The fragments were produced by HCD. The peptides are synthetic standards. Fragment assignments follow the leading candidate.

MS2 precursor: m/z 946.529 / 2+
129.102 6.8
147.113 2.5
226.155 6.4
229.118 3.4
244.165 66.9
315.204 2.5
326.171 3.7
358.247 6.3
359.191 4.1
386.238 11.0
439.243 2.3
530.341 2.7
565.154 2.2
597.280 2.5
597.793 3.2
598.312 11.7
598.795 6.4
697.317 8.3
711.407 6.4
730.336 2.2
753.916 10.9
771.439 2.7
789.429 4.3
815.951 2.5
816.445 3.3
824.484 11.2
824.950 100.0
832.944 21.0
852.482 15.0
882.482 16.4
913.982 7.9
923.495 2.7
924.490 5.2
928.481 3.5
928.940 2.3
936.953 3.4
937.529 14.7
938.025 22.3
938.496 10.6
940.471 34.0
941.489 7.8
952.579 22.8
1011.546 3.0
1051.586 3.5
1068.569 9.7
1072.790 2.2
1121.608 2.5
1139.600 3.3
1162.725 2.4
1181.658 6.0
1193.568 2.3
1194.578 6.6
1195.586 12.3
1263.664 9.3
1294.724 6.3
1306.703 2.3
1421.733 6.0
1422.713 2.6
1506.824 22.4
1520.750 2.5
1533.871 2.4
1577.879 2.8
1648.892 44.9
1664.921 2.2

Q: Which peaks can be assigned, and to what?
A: 147.113 is y1; 244.165 is y2; 359.191 is y3; 730.336 is y6; 940.471 is y8; 1068.569 is y9; 1181.658 is y10; 1294.724 is y11; 1506.824 is y13; 753.916 is y13²⁺; 1577.879 is y14; 789.429 is y14²⁺; 832.944 is y15²⁺; 882.482 is y16²⁺; 315.204 is b3; 386.238 is b4; 598.312 is b6; 711.407 is b7; 824.484 is b8; 952.579 is b9; 1162.725 is b11; 1533.871 is b14; 1648.892 is b15; 824.950 is b15²⁺; 129.102 is y1-H2O; 226.155 is y2-H2O; 815.951 is b15-H2O²⁺; 816.445 is b15-NH3²⁺; 358.247 is a4; 937.529 is precursor-H2O²⁺; 938.025 is precursor-NH3²⁺; 229.118 is DI internal; 326.171 is PDI internal; 697.317 is PLNQED internal

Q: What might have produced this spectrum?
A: KVSAPDILKPLNQEDPK (prob. 0.99)

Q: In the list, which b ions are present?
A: b3, b4, b6, b7, b8, b9, b11, b14 and b15.